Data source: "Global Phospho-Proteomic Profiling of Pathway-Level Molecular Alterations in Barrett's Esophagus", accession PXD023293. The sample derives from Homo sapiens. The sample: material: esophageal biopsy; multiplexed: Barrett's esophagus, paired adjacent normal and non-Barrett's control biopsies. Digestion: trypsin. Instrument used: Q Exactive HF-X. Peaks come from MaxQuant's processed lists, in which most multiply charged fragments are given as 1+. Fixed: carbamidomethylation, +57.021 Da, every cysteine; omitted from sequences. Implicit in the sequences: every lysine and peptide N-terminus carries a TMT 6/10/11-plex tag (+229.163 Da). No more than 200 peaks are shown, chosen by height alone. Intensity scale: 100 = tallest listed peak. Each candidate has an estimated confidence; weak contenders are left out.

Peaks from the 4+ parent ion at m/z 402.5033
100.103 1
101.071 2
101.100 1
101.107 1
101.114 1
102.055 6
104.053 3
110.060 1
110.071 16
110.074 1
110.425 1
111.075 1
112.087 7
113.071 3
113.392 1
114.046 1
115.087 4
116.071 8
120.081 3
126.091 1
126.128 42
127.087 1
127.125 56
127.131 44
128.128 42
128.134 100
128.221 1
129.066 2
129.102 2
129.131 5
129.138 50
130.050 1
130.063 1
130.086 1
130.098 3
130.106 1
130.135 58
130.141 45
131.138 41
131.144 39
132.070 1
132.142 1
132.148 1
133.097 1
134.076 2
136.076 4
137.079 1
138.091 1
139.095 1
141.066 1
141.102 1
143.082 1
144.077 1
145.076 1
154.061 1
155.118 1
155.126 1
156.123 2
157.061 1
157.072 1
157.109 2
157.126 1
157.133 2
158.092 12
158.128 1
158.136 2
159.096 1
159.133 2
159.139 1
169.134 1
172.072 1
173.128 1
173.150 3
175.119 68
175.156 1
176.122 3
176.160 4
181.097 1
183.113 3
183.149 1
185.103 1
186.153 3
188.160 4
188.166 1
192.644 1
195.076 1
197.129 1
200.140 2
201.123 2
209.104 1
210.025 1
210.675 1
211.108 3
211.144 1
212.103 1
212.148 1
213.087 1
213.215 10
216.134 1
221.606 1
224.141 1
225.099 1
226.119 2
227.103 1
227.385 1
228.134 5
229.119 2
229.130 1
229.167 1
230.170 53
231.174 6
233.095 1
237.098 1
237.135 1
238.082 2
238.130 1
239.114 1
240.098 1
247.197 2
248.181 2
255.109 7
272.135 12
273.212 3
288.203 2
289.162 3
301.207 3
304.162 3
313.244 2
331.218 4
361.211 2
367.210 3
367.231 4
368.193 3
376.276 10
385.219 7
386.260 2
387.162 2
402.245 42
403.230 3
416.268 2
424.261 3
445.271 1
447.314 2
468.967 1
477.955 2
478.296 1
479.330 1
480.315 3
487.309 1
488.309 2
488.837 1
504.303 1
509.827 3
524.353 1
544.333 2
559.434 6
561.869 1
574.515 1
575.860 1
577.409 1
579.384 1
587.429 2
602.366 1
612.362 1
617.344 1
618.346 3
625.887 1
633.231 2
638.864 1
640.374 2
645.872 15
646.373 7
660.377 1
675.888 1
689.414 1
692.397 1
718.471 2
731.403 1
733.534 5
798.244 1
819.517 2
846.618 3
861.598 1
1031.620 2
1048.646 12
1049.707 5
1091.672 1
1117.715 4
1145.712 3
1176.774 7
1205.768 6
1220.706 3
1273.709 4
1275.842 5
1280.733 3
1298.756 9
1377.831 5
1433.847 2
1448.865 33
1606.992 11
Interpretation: MKEKVER
Reliability: very likely, 95%
Molecular formula: C62[13C]12H130N15[15N]3O18S
Intensity explained: 62%
Organism: Homo sapiens
Precursor neutral mass: 1605.984 Da
Assignments: 175.119 y1, 304.162 y2, 445.271 y5++, 416.268 y6+++, 361.211 b1, 718.471 b2, 424.261 b3++, 478.296 b6+++, 157.109 y1-H2O, 158.092 y1-NH3, 385.219 y3-H2O, 819.517 a3, 1606.992 parent, 102.055 E immonium, 104.053 M immonium, 112.087 R-NH3 immonium, 230.170 intact tag, 126.128 reporter ion, 127.125 reporter ion, 127.131 reporter ion, 128.128 reporter ion, 128.134 reporter ion, 129.131 reporter ion, 129.138 reporter ion, 130.135 reporter ion, 130.141 reporter ion, 131.138 reporter ion, 131.144 reporter ion, 132.142 reporter ion 13C, 132.148 reporter ion 13C, 159.096 y1-NH3 13C, 176.122 y1 13C, 231.174 intact tag 13C